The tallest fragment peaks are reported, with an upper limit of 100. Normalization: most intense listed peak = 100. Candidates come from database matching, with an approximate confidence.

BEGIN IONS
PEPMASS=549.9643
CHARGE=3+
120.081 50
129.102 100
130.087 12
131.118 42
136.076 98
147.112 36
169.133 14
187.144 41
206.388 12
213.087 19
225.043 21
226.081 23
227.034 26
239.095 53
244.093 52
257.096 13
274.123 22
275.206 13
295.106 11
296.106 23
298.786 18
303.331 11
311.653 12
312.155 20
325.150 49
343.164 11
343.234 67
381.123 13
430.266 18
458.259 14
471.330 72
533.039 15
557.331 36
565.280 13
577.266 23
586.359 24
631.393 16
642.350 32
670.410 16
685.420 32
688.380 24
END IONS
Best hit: KLC(+57.02)YGLNELVDPVK (very strong, 99%)
Modifications: carbamidomethylation on C3; Formula: C74H122N18O22S; Precursor error: +0.5 ppm; Intensity explained: 36%; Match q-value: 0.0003; Neutral mass: 1646.871 Da
Interpreted peaks: 129.102 [y1-H2O+], 130.087 [y1-NH3+], 136.076 [Y immonium], 147.112 [y1+], 311.653 [b5++], 312.155 [VDP internal], 343.234 [y3+], 381.123 [C(+57.02)YG internal], 458.259 [y4+], 557.331 [y5+], 565.280 [b4+], 670.410 [y6+]

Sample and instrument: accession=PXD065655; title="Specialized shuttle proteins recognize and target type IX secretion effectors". Species of origin: Flavobacterium johnsoniae. The protease used was trypsin. Acquisition instrument: Q Exactive Plus. Fragment m/z values are singly charged equivalents where a charge could be assigned, and as recorded otherwise.